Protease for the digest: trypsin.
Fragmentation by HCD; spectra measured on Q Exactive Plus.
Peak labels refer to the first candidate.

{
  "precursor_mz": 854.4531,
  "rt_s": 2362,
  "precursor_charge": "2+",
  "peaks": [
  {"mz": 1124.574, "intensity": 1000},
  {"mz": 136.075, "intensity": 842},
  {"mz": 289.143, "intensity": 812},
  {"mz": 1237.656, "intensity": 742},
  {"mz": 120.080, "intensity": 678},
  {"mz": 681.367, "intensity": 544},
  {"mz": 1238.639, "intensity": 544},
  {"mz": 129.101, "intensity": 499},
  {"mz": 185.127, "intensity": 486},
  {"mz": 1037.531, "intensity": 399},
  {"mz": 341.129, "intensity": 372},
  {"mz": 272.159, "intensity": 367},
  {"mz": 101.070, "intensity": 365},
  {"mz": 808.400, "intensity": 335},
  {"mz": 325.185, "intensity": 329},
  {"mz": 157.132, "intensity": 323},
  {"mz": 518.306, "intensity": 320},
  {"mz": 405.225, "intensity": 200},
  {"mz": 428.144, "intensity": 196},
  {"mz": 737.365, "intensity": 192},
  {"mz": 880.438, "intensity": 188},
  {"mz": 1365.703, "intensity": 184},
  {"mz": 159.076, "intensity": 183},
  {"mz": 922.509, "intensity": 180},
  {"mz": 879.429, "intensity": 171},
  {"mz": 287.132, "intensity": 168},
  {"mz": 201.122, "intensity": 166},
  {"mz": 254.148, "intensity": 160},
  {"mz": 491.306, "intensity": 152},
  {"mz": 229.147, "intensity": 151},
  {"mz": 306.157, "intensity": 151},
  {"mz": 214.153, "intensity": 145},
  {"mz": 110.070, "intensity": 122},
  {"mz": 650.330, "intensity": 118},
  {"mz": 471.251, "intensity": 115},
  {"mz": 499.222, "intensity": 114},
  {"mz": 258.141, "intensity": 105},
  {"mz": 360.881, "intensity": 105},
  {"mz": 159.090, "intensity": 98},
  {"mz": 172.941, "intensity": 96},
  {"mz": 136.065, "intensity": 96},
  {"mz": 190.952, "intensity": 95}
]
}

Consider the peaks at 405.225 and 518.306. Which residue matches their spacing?
The gap amounts to 113.081; the matching residue is leucine or isoleucine (L/I) at residue mass 113.084.

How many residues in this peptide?
15 residues.

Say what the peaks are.
101.070 is Imm-Q, 136.075 is Imm-Y, 157.132 is a2+, 159.076 is internal SA, 185.127 is b2+, 201.122 is internal LS, 254.148 is b3-H2O+, 272.159 is b3+, 287.132 is internal SAQ, 306.157 is y2+, 325.185 is b4-H2O+, 405.225 is y3+, 471.251 is b5+, 518.306 is y4+, 681.367 is y5+, 922.509 is y7+, 1037.531 is y8+, 1124.574 is y9+, 1237.656 is y10+, 1365.703 is y11+

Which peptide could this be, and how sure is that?
* ALSAQLSDQLYIVMR: 0.90